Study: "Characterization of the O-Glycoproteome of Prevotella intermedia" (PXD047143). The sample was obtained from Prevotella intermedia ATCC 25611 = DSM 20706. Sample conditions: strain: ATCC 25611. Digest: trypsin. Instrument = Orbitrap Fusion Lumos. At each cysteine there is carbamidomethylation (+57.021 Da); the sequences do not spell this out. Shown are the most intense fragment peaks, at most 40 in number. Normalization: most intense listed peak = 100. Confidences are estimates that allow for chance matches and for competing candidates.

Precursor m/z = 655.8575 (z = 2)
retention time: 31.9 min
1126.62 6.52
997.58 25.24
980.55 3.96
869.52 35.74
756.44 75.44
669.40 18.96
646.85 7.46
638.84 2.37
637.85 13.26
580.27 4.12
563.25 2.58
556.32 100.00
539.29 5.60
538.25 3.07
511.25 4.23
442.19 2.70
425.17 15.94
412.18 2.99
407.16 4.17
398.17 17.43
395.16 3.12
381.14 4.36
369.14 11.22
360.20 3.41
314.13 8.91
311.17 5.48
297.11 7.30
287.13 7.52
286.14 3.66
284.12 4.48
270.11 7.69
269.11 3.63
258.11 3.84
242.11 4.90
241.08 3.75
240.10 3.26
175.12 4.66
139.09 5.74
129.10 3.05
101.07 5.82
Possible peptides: unknown